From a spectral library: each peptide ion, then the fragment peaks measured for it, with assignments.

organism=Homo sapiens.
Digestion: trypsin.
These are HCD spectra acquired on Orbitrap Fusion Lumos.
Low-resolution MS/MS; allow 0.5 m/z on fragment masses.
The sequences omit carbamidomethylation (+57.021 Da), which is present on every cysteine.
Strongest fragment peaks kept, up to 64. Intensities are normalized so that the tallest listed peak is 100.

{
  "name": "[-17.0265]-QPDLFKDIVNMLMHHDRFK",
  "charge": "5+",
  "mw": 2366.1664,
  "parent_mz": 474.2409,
  "x": [181.09, 201.06, 209.05, 217.09, 263.12, 269.13, 276.21, 288.10, 324.17, 329.20, 344.20, 345.18, 359.12, 375.10, 385.24, 389.08, 391.11, 392.10, 409.25, 410.23, 420.33, 421.26, 429.18, 430.60, 432.08, 437.16, 438.32, 439.19, 450.35, 456.26, 457.18, 465.57, 468.18, 468.90, 476.37, 485.94, 487.21, 504.25, 542.51, 543.59, 565.19, 608.08, 609.06, 619.40, 649.23, 650.33, 651.39, 656.39, 657.20, 665.06, 666.00, 670.45, 671.32, 702.22, 703.25, 714.61, 717.25, 819.55, 827.35, 828.37, 829.38, 839.36, 840.34, 940.41],
  "y": [31, 45, 33, 13, 15, 14, 18, 14, 41, 16, 19, 16, 16, 15, 13, 15, 23, 13, 43, 15, 42, 19, 13, 19, 14, 20, 22, 17, 17, 43, 35, 64, 18, 16, 26, 79, 29, 16, 74, 16, 17, 57, 19, 14, 13, 26, 16, 31, 17, 100, 39, 13, 13, 34, 14, 15, 20, 13, 48, 30, 16, 21, 15, 18],
  "annotation": ["a2", "", "b2", "", "", "", "", "", "b3", "", "", "", "", "", "", "", "", "", "", "", "y6++", "", "", "", "", "b4", "", "", "y3", "", "", "", "", "", "", "y7++", "", "", "y8++", "", "y4", "y9++", "", "", "", "", "", "", "", "y10++", "", "", "", "y5", "y5 M+1", "", "", "", "b7", "", "", "y6", "", "b8"]
}
Probability: 0.99

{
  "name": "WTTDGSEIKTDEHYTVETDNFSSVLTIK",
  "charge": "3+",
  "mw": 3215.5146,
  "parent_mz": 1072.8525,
  "x": [159.11, 170.04, 215.14, 242.11, 243.04, 260.14, 270.19, 271.12, 288.07, 361.19, 371.20, 474.31, 573.34, 660.38, 736.99, 742.33, 747.43, 750.60, 751.40, 818.60, 832.48, 874.13, 875.04, 883.15, 924.07, 932.73, 997.50, 1008.55, 1009.55, 1061.67, 1067.37, 1068.18, 1123.58, 1124.57, 1161.79, 1162.65, 1164.65, 1221.23, 1224.66, 1225.64, 1234.52, 1235.68, 1304.83, 1305.70, 1313.87, 1314.73, 1335.69, 1336.61, 1353.68, 1354.68, 1355.67, 1357.79, 1363.58, 1364.57, 1415.27, 1452.69, 1453.73, 1465.42, 1466.31, 1553.76, 1554.74, 1555.79, 1716.82, 1717.80],
  "y": [100, 31, 30, 39, 24, 82, 24, 42, 45, 79, 40, 63, 23, 26, 34, 30, 41, 28, 25, 39, 37, 58, 32, 46, 28, 31, 36, 51, 31, 29, 54, 24, 45, 26, 35, 42, 36, 31, 76, 56, 36, 38, 24, 23, 40, 25, 23, 26, 94, 99, 29, 54, 41, 26, 41, 50, 45, 70, 66, 68, 68, 27, 25, 31],
  "annotation": ["W immonium", "", "", "y2-H2O", "", "y2", "b2-H2O", "", "b2", "y3", "", "y4", "y5", "y6", "b19+++", "", "y7", "b13++", "", "", "b14++", "", "", "b15++", "", "b16++", "", "y9", "y9 M+1", "", "", "", "y10", "y10 M+1", "b20++", "", "", "", "y11", "y11 M+1", "b11", "b21++", "", "", "", "", "y12-H2O", "y12-NH3", "y12", "y12 M+1", "", "", "b12", "b12 M+1", "", "y13", "y13 M+1", "y26++", "", "y14", "y14 M+1", "", "y15", "y15 M+1"]
}
Probability: 0.90